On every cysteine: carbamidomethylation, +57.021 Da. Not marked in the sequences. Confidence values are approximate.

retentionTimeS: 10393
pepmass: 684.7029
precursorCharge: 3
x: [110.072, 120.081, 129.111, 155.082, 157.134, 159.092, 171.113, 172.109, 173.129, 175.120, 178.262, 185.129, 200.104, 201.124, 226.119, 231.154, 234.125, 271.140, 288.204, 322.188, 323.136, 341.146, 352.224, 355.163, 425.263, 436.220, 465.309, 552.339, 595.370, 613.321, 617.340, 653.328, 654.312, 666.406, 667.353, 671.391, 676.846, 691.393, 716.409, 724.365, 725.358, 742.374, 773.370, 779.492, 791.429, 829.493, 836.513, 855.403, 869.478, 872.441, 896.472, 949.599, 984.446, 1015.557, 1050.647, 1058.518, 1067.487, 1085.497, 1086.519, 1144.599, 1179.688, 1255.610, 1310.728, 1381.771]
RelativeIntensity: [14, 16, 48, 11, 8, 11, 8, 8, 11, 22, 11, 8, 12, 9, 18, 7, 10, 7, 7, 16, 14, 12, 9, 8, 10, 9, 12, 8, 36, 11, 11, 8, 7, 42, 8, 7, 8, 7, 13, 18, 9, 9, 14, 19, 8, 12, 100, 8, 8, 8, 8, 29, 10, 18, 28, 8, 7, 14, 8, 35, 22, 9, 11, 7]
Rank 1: QAASLEAAMETLGLAGLHLR
ID confidence: confident
Other candidates: none
Modifications: none
Chemical formula: C88H150N26O28S
Calculated mass: 2051.0834 Da
Matched intensity: 57%
Species: Rhizobium etli
Residues the ladder does not order: Q1-A2, S4-L5, E6-A7, G16-L17
Peak identities: y1 = 175.120 | y2 = 288.204 | y3 = 425.263 | y5 = 595.370 | y6 = 666.406 | y7 = 779.492 | y8 = 836.513 | y9 = 949.599 | y10 = 1050.647 | y11 = 1179.688 | y12 = 1310.728 | y13 = 1381.771 | y13++ = 691.393 | y15++ = 791.429 | b2 = 200.104 | b3 = 271.140 | b8 = 742.374 | b4-NH3 = 341.146 | b7-H2O = 653.328 | b7-NH3 = 654.312 | b8-H2O = 724.365 | b9-H2O = 855.403 | b10-H2O = 984.446 | b11-H2O = 1085.497 | b13-H2O = 1255.610 | a2 = 172.109 | internal-LA-CO = 157.134 | internal-LG = 171.113 | internal-SL-CO = 173.129 | internal-LA = 185.129 | internal-SL = 201.124 | H immonium = 110.072

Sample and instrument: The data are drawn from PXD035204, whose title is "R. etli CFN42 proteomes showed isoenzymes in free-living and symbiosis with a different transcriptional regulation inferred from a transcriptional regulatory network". Taxon: Rhizobium etli CFN 42. The sample: strain: CFN42; material: free-living cells; setting: free-living culture; time: 6 h growth; medium: minimal medium with ammonium chloride and succinate. Cleavage enzyme: trypsin. For these measurements the instrument was LTQ and fragmentation was done by HCD.